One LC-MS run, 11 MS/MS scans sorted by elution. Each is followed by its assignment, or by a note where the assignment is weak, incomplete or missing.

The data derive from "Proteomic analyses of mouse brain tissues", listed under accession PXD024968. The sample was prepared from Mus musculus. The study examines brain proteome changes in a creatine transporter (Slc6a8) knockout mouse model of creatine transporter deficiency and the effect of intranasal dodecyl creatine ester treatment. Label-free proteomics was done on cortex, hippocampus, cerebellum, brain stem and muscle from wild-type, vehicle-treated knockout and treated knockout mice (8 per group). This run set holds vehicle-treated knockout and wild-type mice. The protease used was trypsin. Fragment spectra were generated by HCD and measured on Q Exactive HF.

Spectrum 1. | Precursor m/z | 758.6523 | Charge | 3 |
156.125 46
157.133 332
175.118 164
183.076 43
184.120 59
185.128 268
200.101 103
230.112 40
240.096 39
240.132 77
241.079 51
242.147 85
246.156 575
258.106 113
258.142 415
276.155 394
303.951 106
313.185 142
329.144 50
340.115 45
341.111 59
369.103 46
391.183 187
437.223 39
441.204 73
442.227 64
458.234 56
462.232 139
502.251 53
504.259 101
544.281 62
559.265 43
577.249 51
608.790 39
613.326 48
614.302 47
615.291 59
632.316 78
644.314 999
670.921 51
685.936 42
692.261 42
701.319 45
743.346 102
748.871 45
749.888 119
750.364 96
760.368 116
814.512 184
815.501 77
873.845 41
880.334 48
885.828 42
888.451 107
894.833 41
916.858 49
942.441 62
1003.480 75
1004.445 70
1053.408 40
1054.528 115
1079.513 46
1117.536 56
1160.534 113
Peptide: LAQESTMDVENDKQQLDEK + an iron(III) ion in place of three protons (+52.911 Da) (site open)
Match confidence: good, 90%
Assignments: a2 157.133, b2 185.128, y2-H2O 258.142, y2 276.155, b3 313.185, internal AQE 329.144, y3 391.183, b4 442.227, y8++ 502.251, y4 504.259, y9++ 559.265, y5-H2O 614.302, y5-NH3 615.291, y5 632.316, b7-H2O 743.346, y6 760.368, b15++ 885.828, y15++ 916.858, y9 1117.536

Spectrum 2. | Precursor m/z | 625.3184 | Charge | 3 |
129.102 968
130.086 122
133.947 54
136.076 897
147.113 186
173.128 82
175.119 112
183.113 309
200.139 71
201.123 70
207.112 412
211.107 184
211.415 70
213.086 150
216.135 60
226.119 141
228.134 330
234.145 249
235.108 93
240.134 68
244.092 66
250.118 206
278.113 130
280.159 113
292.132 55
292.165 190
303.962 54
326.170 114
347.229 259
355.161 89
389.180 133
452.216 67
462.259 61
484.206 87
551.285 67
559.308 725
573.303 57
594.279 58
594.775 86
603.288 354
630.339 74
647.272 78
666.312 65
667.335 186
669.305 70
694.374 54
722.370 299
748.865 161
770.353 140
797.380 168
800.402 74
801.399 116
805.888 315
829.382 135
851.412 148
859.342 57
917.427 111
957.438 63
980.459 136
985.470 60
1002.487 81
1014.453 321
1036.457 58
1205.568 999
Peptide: TVGGSKTSHLDGSSPSEVK at M+1
Match confidence: tentative, 60%
Runners-up: none of these (tentative, 40%)
Assignments: y1-H2O 129.102, y1-NH3 130.086, y1 147.113, a2 173.128, b2-H2O 183.113, b2 201.123, b3-H2O 240.134, y5++ 280.159, y4 462.259, y5 559.308

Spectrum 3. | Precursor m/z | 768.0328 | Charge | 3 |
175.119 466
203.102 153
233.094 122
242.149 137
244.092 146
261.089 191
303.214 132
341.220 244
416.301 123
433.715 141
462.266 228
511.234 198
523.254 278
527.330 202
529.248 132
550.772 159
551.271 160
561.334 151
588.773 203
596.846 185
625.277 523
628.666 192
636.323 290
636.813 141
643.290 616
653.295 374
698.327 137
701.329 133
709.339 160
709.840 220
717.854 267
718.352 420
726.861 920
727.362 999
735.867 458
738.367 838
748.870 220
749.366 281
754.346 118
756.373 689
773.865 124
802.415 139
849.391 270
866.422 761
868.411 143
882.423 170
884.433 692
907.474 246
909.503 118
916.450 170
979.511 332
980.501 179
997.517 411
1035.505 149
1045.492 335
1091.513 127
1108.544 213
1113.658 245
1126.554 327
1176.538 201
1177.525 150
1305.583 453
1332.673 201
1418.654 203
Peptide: KKMEGDLNEMEIQLNH[+15.9949]SNR
Match confidence: fair, 70%
Runners-up: none of these (speculative, 30%)
Assignments: y1 175.119, internal ME-CO 233.094, internal IQ 242.149, internal NE 244.092, internal ME 261.089, y7-H2O++ 433.715, y4-H2O 511.234, b9++ 523.254, y4 529.248, b10++ 588.773, y5-H2O 625.277, y5 643.290, b11++ 653.295, b12-NH3++ 701.329, b12++ 709.840, y6-H2O 738.367, y6 756.373, b13++ 773.865, b7 802.415, y7-H2O 866.422, y7 884.433, b8 916.450, y8-H2O 979.511, y8 997.517, b9 1045.492, y9-H2O 1108.544, y9 1126.554, b10 1176.538, b11 1305.583, b12 1418.654

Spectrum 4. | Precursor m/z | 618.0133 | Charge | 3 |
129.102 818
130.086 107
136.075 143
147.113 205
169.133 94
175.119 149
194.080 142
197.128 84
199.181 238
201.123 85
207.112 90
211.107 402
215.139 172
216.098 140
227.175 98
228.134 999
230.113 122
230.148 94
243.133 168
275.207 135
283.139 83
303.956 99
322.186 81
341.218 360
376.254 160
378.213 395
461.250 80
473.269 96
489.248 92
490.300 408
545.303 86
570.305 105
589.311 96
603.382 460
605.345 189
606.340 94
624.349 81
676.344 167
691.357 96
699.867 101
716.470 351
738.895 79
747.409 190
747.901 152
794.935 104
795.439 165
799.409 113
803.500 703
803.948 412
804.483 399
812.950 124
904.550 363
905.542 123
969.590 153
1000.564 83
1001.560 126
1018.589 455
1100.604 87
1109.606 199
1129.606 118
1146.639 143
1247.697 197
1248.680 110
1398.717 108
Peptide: VQLLHS[+27.9949]QNTSLINTKK
Match confidence: good, 85%
Runners-up: none of these (speculative, 15%)
Elemental formula: C80H138N24O26
Assignments: y1-H2O 129.102, y1-NH3 130.086, y1 147.113, internal LL-CO 199.181, internal SL 201.123, b2-NH3 211.107, internal NT 216.098, internal LL 227.175, b2 228.134, internal TK 230.148, y2 275.207, b3 341.218, y3 376.254, y4-NH3 473.269, y4 490.300, y5 603.382, y12-NH3++ 691.357, y12++ 699.867, y6 716.470, b13++ 738.895, y13-H2O++ 747.409, y13-NH3++ 747.901, y7 803.500, y14-H2O++ 803.948, y14++ 812.950, y8 904.550, y9-H2O 1000.564, y9-NH3 1001.560, y9 1018.589, y10-NH3 1129.606, y10 1146.639, y12 1398.717

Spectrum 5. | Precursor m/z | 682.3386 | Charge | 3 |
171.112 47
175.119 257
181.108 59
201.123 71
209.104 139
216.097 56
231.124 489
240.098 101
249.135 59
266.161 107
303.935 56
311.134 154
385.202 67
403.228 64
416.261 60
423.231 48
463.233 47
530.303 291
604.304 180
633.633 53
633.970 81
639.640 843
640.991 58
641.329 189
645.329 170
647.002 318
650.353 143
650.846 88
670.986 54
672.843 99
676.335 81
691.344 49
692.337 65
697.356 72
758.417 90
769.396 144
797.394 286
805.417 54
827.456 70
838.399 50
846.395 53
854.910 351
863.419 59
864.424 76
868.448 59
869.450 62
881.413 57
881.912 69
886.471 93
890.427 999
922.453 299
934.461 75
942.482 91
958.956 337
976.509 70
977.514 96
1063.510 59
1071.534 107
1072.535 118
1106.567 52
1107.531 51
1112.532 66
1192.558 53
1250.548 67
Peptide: unassigned

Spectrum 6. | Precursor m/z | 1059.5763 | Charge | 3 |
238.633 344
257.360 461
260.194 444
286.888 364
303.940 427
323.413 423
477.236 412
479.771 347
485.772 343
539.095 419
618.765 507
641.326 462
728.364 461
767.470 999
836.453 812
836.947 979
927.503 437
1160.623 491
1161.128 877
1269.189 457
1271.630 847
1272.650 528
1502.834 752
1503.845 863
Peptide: AVNEAGVSKPSATVGPVIVKDQTC[+57.0215]PPAIELK at M+1
Match confidence: tentative, 60%
Runners-up: none of these (tentative, 40%)
Assignments: y2 260.194, b7 641.326, b8 728.364, y7 767.470, y8 927.503, y22++ 1160.623, y22++ M+1 1161.128, y11 1271.630

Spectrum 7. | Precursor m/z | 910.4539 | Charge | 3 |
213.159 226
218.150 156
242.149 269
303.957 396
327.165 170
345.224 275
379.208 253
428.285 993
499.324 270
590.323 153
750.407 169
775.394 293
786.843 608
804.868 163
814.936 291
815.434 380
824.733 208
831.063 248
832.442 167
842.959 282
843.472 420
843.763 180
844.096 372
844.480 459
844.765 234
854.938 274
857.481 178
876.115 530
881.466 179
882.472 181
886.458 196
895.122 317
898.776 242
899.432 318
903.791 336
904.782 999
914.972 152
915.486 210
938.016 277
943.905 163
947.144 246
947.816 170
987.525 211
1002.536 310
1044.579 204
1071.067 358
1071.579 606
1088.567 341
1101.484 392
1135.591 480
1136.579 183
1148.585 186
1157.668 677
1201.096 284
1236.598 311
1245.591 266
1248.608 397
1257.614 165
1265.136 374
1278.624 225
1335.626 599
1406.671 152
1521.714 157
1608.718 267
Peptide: IQHELEEAEERADIAESQVNKLR with a sodium ion in place of a proton (+21.982 Da); the site is not settled
Match confidence: speculative, 20%
Runners-up: LQHELEEAEERADIAESQVNKLR and a sodium ion in place of a proton (+21.982 Da), position not fixed by the fragments (speculative, 20%); none of these (tentative, 60%)
The sequence fits with Ile and with Leu.
Assignments, taking the likeliest candidate: b2 242.149, b3 379.208, y13++ 750.407, b13++ 786.843, y14++ 814.936, y14++ M+1 815.434, parent-NH3+++ 904.782, y16++ 914.972, y9 1044.579, b9 1101.484, y10 1157.668

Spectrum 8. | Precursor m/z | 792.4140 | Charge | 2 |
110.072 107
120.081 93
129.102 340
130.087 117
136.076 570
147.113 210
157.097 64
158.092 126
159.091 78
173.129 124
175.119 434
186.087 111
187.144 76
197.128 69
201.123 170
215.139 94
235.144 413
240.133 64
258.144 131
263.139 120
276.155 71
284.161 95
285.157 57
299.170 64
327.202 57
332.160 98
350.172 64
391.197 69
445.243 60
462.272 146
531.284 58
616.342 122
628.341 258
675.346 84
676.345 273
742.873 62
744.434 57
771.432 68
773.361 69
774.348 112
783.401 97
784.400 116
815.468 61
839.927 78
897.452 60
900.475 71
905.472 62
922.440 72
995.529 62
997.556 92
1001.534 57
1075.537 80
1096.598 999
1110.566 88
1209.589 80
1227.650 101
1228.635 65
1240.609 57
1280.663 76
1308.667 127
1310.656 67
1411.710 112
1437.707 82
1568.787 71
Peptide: VGEATETALTTLVEK with a sodium ion in place of a proton (+21.982 Da); the site is not settled
Match confidence: tentative, 40%
Runners-up: none of these (tentative, 60%)
Assignments: a2 129.102, y1-NH3 130.087, y1 147.113, b2 157.097, a3 258.144, y2 276.155, y14++ 742.873, parent-H2O++ 783.401, b12 1209.589, y11 1227.650, y12-H2O 1280.663, b13 1308.667, b14 1437.707

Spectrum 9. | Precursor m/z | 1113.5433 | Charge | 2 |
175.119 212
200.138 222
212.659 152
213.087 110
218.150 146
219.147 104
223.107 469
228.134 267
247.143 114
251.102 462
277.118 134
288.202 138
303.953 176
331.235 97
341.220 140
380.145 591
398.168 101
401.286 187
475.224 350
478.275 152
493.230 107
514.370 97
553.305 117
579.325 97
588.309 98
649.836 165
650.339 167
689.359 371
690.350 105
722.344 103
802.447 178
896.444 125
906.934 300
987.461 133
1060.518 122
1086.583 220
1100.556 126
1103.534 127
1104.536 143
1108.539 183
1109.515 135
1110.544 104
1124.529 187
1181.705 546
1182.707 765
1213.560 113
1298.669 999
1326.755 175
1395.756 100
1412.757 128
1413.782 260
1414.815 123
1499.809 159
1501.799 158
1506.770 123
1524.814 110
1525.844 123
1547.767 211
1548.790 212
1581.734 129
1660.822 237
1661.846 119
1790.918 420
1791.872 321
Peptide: NIIHTYNMLPDAM[+15.9949]SFELAK at M+2
Match confidence: tentative, 60%
Runners-up: NIIHTYNMLP[+15.9949]DAMSFELAK at M+2 (speculative, 25%); none of these (speculative, 15%)
The peaks do not settle the modification site.
Assignments, taking the likeliest candidate: a2 200.138, y2 218.150, b2 228.134, y3 331.235, b3 341.220, b4 478.275, b5 579.325, b8 987.461, b9 1100.556, parent-H2O++ 1103.534, y10 1124.529

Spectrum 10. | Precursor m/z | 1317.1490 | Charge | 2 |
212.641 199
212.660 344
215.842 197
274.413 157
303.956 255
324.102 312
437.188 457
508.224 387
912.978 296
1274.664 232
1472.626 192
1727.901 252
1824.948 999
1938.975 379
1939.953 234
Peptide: C[+57.0215]YLAWNPPLQDGGASISHYIIEK at M+1
Match confidence: good, 85%
Runners-up: none of these (speculative, 15%)
Elemental formula: C120H178N30O35S
Assignments: b2 324.102, b3 437.188, b4 508.224, y17++ 912.978, y12 1274.664, y16 1727.901, y17 1824.948, y18 1938.975

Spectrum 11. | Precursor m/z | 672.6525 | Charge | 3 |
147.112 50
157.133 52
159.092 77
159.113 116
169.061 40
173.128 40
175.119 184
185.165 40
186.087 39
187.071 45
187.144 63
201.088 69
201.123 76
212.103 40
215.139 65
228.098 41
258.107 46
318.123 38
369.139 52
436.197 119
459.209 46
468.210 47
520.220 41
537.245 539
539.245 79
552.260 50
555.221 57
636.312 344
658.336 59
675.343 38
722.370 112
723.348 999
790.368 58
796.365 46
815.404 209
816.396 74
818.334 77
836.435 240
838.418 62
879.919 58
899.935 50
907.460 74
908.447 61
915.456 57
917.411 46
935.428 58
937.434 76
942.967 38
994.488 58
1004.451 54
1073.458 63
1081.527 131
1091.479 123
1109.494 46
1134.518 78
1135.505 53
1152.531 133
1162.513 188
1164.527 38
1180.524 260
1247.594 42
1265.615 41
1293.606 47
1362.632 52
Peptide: unknown